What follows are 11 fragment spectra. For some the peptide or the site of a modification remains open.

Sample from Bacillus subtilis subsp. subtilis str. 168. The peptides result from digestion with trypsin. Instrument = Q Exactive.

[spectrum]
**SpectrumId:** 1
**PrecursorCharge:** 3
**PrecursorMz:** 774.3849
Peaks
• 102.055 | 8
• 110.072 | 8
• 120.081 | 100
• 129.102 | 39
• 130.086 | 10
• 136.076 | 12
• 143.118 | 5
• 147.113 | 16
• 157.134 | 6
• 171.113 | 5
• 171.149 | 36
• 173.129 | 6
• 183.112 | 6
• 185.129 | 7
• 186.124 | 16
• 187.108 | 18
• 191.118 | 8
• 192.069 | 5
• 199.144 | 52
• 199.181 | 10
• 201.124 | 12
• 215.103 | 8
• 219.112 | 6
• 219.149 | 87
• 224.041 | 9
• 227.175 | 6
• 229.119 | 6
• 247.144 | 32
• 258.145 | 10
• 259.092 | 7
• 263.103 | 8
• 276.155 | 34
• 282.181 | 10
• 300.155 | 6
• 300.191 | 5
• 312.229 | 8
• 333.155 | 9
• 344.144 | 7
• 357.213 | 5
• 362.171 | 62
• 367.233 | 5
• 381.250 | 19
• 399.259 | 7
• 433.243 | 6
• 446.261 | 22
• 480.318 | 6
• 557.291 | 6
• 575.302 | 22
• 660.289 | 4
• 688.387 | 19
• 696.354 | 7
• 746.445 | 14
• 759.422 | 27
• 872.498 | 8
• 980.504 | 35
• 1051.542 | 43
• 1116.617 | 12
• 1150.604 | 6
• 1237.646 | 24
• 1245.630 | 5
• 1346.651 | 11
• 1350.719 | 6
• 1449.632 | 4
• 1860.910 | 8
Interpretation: unknown

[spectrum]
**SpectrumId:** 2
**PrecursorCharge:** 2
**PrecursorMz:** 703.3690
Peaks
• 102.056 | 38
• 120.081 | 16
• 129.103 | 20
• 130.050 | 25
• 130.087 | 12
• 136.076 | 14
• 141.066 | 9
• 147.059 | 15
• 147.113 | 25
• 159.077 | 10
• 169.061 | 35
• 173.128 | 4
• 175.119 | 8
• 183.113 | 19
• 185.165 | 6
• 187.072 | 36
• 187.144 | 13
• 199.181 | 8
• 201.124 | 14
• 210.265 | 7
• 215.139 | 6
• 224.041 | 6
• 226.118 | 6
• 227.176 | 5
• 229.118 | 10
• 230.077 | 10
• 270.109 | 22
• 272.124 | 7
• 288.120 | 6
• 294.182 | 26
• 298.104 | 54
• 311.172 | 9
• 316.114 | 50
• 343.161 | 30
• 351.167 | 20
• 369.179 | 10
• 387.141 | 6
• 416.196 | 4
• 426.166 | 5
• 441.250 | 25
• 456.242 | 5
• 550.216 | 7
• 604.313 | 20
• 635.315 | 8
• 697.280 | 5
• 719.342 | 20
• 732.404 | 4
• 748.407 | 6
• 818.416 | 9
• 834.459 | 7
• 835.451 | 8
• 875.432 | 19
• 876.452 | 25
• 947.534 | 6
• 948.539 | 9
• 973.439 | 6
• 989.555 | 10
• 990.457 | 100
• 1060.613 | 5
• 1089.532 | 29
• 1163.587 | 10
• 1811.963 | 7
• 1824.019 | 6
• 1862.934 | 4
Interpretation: AGLC[+71.0371]IQLSMLER at M+1 (prob. 80%)
Fragment annotation:
102.06: immonium E
175.12: y1
416.20: b4
635.32: y5
748.41: y6
876.45: y7
989.56: y8
1163.59: y9

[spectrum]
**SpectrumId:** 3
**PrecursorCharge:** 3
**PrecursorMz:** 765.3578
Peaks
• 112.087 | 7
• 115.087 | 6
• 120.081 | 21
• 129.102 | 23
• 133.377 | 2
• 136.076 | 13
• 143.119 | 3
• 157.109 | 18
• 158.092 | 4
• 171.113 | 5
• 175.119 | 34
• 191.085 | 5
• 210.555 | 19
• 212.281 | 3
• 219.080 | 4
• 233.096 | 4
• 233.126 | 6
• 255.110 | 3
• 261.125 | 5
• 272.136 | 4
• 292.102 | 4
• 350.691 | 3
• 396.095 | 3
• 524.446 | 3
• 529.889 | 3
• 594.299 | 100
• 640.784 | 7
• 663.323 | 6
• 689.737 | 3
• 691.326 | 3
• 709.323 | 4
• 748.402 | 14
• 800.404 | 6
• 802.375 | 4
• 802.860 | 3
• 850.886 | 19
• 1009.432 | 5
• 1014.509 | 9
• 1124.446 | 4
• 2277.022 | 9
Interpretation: RYGFIYVDRDNEGN[+0.9840]GTFNR (prob. 90%)
Fragment annotation:
112.09: immonium R-NH3
120.08: immonium F
136.08: immonium Y
157.11: y1-H2O
158.09: y1-NH3
175.12: y1
272.14: y2-NH3
594.30: y5
640.78: y11 2+
691.33: y6-H2O
709.32: y6
800.40: b6
850.89: b14 2+
1009.43: y9
1014.51: b8
1124.45: y10

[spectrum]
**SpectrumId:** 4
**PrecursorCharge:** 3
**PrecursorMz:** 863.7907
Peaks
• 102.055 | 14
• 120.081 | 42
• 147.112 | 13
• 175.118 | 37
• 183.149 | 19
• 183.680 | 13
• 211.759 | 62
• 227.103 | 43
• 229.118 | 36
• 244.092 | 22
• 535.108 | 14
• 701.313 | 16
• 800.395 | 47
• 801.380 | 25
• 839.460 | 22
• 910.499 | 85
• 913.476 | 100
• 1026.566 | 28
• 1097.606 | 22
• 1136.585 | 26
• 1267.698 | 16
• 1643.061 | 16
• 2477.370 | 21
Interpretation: LPE[+14.0157]RSELAPEINEALIVEFYSR (prob. 15%); alternatively LPERSE[+14.0157]LAPEINEALIVEFYSR (prob. 15%); alternatively LPER[+14.0157]SELAPEINEALIVEFYSR (prob. 10%)
Fragment annotation (top candidate):
102.06: immonium E
120.08: immonium F
175.12: y1
183.15: a2
227.10: int(PE)
229.12: int(VE)
244.09: int(NE)
701.31: y5
800.40: y6
839.46: b7
910.50: b8
913.48: y7
1026.57: y8
1097.61: y9
1136.59: b10

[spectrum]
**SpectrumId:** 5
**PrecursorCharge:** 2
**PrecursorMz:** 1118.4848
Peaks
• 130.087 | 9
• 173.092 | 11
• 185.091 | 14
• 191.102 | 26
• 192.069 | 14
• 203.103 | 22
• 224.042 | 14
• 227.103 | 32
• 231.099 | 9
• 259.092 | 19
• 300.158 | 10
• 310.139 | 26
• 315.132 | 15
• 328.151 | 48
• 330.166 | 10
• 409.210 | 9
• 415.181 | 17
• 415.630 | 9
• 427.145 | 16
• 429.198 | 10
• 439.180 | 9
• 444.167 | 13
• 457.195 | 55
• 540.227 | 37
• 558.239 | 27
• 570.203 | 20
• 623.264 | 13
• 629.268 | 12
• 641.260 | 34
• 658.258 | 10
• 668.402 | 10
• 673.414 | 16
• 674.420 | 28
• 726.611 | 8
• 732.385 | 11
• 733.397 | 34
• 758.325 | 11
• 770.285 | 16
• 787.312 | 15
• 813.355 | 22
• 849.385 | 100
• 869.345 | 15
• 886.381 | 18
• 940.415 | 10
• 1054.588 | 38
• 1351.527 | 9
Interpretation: QGEEE[+14.0157]AEVAEETAPETETTTA (prob. 35%)
Fragment annotation:
173.09: y2-H2O
191.10: y2
300.16: int(AEV)
310.14: int(PET-H2O)
315.13: b3
328.15: int(PET)
427.15: b4-NH3
429.20: int(EVAE)
444.17: b4
457.20: int(PETE)
558.24: int(PETET)
570.20: b5-NH3
658.26: b6
770.29: b7-NH3
787.31: b7
849.39: y8
869.35: b8-NH3
886.38: b8

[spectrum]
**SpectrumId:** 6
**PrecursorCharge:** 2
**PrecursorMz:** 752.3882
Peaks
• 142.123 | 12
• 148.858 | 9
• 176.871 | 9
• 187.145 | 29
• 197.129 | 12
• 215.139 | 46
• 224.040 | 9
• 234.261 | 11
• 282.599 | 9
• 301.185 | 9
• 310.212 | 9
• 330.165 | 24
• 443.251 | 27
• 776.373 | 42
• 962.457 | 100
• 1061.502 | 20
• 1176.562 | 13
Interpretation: no reliable match

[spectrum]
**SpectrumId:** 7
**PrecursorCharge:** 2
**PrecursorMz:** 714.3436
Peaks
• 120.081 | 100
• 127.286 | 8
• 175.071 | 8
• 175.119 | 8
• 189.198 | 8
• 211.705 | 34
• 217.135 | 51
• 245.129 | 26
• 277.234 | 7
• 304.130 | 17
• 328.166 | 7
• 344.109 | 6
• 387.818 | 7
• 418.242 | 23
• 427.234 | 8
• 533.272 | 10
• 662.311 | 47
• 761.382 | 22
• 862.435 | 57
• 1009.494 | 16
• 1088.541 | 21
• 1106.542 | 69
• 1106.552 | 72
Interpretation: SSFPFTVEN[+0.9840]GSVR (prob. 99%)
Fragment annotation:
120.08: immonium F
175.07: b2
175.12: y1
217.14: int(FP-CO)
245.13: int(FP)
304.13: b3-H2O
418.24: y4
533.27: y5
662.31: y6
761.38: y7
862.44: y8
1009.49: y9
1088.54: y10-H2O
1106.55: y10

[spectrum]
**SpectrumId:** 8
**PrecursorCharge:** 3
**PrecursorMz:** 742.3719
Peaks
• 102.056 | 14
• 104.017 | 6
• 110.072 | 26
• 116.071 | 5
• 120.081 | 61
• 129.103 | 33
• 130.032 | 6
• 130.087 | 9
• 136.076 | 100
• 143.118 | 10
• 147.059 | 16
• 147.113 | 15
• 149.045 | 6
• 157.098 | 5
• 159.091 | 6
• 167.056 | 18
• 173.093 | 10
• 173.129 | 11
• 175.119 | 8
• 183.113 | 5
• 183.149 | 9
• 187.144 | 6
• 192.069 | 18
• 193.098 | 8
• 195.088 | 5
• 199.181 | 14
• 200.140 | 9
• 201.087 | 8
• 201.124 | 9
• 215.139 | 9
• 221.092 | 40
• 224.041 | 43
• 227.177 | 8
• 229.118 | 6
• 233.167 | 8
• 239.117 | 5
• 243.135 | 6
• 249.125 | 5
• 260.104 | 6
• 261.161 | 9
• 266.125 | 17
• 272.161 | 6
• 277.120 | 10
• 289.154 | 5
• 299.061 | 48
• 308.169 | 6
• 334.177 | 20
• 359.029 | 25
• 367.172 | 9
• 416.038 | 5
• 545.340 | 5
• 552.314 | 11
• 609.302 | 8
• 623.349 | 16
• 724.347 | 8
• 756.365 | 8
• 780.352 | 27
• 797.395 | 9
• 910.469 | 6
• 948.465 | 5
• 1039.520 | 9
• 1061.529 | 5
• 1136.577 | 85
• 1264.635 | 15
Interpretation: unassigned

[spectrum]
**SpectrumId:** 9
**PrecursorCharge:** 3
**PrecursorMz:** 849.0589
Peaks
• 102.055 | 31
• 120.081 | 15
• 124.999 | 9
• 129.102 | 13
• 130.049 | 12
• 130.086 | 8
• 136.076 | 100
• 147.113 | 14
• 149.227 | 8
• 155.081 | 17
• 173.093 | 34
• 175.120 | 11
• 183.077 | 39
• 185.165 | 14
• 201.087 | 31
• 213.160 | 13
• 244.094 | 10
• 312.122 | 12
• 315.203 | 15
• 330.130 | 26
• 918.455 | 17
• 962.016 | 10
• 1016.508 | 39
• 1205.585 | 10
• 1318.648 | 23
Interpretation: EAEYSETC[+71.0371]AGIITWMHTFSPAK at M+2 (prob. 90%)
Fragment annotation:
102.06: a1
120.08: immonium F
129.10: y1-H2O
130.09: y1-NH3
136.08: immonium Y
147.11: y1
173.09: a2
183.08: b2-H2O
201.09: b2
312.12: b3-H2O
315.20: y3
330.13: b3
918.46: y8
1205.59: y10
1318.65: y11

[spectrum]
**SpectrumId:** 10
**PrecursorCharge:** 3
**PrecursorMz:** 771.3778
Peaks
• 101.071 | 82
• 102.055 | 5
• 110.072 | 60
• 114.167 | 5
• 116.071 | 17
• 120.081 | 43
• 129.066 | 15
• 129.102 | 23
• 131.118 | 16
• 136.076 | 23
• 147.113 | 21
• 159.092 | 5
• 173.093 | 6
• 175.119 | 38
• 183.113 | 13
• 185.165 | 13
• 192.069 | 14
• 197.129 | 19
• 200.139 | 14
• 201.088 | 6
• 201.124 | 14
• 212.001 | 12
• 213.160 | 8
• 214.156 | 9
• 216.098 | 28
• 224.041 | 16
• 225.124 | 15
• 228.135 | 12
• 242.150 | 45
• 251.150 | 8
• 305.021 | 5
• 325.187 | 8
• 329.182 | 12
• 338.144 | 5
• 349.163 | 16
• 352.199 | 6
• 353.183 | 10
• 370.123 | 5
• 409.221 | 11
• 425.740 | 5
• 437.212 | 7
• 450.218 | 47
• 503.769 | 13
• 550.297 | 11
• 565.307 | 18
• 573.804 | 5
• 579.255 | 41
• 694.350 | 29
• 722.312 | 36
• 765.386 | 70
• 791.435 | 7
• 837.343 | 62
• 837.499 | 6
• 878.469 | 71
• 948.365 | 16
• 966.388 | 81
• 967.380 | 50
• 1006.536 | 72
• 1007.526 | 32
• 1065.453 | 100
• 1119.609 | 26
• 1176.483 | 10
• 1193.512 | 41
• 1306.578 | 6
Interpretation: TNLVHEAIQIQVEDE[+14.0157]ETC[+71.0371]R (prob. 40%)
Fragment annotation:
101.07: immonium Q
102.06: immonium E
110.07: immonium H
173.09: int(EA-CO)
175.12: y1
185.17: int(LV-CO)
200.14: int(NL-CO)
201.09: int(EA)
213.16: int(LV)
214.16: int(IQ-CO)
216.10: b2
228.14: int(NL)
242.15: int(IQ)
329.18: b3
338.14: int(HEA)
349.16: y2
437.21: int(VHEA)
450.22: y3
503.77: b9 2+
565.31: b5
579.26: y4
694.35: b6
722.31: y5
765.39: b7
837.34: y6
878.47: b8
948.37: y7-H2O
966.39: y7
1006.54: b9
1065.45: y8
1119.61: b10
1176.48: y9-NH3
1193.51: y9
1306.58: y10

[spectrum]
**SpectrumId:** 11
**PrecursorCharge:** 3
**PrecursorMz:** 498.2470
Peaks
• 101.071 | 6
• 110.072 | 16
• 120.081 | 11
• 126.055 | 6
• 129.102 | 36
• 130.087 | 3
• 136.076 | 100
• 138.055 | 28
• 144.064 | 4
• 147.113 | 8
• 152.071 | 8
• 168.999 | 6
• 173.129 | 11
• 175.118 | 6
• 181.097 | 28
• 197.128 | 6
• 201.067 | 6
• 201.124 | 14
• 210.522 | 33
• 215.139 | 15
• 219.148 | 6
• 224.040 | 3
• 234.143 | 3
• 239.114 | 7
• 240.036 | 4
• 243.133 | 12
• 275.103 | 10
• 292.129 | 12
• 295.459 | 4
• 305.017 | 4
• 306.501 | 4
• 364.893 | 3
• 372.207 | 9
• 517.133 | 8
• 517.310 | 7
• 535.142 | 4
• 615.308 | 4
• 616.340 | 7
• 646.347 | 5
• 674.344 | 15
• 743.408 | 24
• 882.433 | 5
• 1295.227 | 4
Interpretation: YQLETDPEE[+14.0157]ARK (prob. 25%); alternatively YQLETDPEEAR[+14.0157]K (prob. 15%)
Fragment annotation (top candidate):
101.07: immonium Q
129.10: y1-H2O
130.09: y1-NH3
136.08: immonium Y
147.11: y1
275.10: b2-NH3
292.13: b2
372.21: y6 2+
517.31: y4
646.35: y5
743.41: y6